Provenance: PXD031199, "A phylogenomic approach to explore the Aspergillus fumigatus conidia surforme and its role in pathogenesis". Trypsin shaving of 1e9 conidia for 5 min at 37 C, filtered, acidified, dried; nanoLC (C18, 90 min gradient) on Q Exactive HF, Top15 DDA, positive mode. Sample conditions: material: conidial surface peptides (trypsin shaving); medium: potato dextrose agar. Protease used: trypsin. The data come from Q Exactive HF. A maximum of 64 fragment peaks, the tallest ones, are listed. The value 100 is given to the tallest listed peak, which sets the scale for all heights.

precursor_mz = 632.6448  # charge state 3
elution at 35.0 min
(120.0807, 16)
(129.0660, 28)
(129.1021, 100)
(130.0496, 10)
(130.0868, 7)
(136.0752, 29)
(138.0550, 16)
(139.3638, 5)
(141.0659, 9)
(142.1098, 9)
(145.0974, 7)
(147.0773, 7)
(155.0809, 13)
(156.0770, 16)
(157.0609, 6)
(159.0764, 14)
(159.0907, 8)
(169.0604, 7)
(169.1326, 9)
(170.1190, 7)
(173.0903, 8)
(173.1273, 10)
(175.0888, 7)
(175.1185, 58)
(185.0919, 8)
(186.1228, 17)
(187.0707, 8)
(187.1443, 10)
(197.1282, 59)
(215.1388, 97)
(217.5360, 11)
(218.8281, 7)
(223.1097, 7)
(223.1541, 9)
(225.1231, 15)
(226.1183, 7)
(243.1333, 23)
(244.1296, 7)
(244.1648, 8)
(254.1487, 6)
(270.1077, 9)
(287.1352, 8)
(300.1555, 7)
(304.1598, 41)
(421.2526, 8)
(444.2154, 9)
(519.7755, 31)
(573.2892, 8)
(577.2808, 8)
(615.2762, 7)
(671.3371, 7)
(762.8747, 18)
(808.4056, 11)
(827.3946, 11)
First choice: EIEGTNVDNVHVREER
Chance of being right: 90%
PTMs: none
Calculated monoisotopic mass: 1894.9133 Da
Bond coverage: 6 of 15
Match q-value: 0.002
Stretches of unproven order: E1-I2, G4-V7, N9-E14
Peak annotations:
(120.0807, 16) [?]
(129.0660, 28) [?]
(129.1021, 100) [?]
(130.0496, 10) [?]
(130.0868, 7) [?]
(136.0752, 29) [?]
(138.0550, 16) [?]
(139.3638, 5) [?]
(141.0659, 9) [?]
(142.1098, 9) [?]
(145.0974, 7) [?]
(147.0773, 7) [?]
(155.0809, 13) [?]
(156.0770, 16) [?]
(157.0609, 6) [?]
(159.0764, 14) [?]
(159.0907, 8) [?]
(169.0604, 7) [?]
(169.1326, 9) [?]
(170.1190, 7) [?]
(173.0903, 8) [?]
(173.1273, 10) [?]
(175.0888, 7) [?]
(175.1185, 58) [y1]
(185.0919, 8) [?]
(186.1228, 17) [?]
(187.0707, 8) [?]
(187.1443, 10) [?]
(197.1282, 59) [?]
(215.1388, 97) [a2]
(217.5360, 11) [?]
(218.8281, 7) [?]
(223.1097, 7) [?]
(223.1541, 9) [?]
(225.1231, 15) [b2-H2O]
(226.1183, 7) [?]
(243.1333, 23) [b2]
(244.1296, 7) [?]
(244.1648, 8) [?]
(254.1487, 6) [?]
(270.1077, 9) [?]
(287.1352, 8) [y2-NH3]
(300.1555, 7) [internal IEG]
(304.1598, 41) [y2]
(421.2526, 8) [?]
(444.2154, 9) [?]
(519.7755, 31) [y8^2+]
(573.2892, 8) [?]
(577.2808, 8) [y9^2+]
(615.2762, 7) [?]
(671.3371, 7) [y5-NH3]
(762.8747, 18) [y13^2+]
(808.4056, 11) [y6-NH3]
(827.3946, 11) [y14^2+]